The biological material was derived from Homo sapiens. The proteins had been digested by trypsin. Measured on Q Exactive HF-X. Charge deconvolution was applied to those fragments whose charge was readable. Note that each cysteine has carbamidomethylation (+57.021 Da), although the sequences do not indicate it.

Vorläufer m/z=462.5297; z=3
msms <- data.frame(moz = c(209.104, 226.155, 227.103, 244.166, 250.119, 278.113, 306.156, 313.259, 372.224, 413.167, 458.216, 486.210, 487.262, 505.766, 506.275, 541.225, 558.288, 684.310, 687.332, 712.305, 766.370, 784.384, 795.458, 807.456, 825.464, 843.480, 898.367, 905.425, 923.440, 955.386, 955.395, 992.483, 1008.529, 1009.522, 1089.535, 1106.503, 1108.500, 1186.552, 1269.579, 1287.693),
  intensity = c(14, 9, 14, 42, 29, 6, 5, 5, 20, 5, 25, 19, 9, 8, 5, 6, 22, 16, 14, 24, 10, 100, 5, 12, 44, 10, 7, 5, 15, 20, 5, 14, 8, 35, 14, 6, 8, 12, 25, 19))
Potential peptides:
- ES(ph)PAHPEADGAPK: 99%
Calculated monoisotopic mass: 1384.5660 Da; Error: +0.9 ppm; Matched intensity: 39%; Backbone bonds with an ion: 7 of 12; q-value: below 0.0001; Protein: A-kinase anchor protein 17A (AKAP17A, Q02040); Protein's organism: Homo sapiens
Marked peaks: 784.384 -> y8, 244.166 -> y2, 558.288 -> y6, 372.224 -> y4, 1089.535 -> y11, 687.332 -> y7, 992.483 -> y10, 766.370 -> y8-H2O, 226.155 -> y2-H2O, 541.225 -> int PEADGA, 306.156 -> int PAH, 413.167 -> int PEAD